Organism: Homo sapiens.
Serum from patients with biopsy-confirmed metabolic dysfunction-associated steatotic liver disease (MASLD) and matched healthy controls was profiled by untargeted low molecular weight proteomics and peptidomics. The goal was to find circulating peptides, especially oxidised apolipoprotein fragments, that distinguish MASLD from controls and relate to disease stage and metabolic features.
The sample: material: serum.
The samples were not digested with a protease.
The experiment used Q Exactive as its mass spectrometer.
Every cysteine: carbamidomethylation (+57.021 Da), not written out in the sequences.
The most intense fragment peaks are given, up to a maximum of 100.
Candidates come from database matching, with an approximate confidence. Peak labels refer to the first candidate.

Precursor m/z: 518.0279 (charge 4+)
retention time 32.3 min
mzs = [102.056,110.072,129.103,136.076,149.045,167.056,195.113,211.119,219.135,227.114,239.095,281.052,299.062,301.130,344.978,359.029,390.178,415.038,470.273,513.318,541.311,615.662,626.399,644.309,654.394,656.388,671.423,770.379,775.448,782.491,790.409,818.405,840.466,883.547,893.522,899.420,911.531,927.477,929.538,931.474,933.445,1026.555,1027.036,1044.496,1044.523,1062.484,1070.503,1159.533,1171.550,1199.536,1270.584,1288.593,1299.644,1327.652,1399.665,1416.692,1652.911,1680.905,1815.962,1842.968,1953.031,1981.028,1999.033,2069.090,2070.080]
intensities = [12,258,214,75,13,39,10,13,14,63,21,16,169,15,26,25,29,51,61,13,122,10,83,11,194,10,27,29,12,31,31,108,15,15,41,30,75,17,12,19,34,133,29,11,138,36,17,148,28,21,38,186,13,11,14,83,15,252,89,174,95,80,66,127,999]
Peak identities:
  227.114 y2
  390.178 y3
  1044.523 y10
  644.309 y12^2
  470.273 b4
  541.311 b5
  654.394 b6
  782.491 b7
  911.531 b8
  840.466 b16^2
  1270.584 y12-17
  1981.028 y18-17
  211.119 b2-17
  893.522 b8-18
  513.318 a5
  626.399 a6
  2069.090 parent
  102.056 immonium E
  110.072 immonium H
  136.076 immonium Y
Possible peptides:
- ARLEALKENGGARLAEYHA	0.90
Calculated mass: 2068.0814 Da
Mass error: +0.5 ppm
Bonds covered: 8 of 18
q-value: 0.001
Observed mass: 2068.082 Da